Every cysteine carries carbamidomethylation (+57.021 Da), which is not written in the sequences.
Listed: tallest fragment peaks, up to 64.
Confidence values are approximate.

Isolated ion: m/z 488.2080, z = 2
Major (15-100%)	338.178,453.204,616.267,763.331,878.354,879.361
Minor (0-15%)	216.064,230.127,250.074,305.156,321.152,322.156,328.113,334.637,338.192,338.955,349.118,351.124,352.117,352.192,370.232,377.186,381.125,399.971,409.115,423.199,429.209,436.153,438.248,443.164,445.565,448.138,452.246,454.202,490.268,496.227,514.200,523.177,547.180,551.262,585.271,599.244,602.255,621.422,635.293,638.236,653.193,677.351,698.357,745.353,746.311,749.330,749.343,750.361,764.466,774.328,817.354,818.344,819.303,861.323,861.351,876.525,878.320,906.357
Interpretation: PDFYDYR - 99%
Elemental formula: C46H58N10O14
Precursor error: -12.2 ppm
Explained intensity: 58%
Backbone bonds with an ion: 5 of 6
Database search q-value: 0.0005
Order not fixed by the main ion series: Y6-R7
Annotation:
m/z 338.178: y2
m/z 453.204: y3
m/z 616.267: y4
m/z 763.331: y5
m/z 878.354: y6
m/z 638.236: b5
m/z 321.152: y2-NH3
m/z 599.244: y4-NH3
m/z 746.311: y5-NH3
m/z 861.323: y6-NH3
m/z 879.361: y6 isotope

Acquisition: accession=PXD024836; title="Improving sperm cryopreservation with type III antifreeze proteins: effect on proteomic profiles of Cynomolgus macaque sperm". The study asks how antifreeze protein III (AFP III) protects cynomolgus macaque sperm during cryopreservation. Sperm proteomes of three groups were compared: fresh sperm, sperm frozen-thawed without AFP III, and sperm frozen-thawed with 0.1 µg/ml AFP III. Sample details: organism: Macaca fascicularis; material: sperm. The protein sample was treated with trypsin for digestion. Instrument | timsTOF Pro.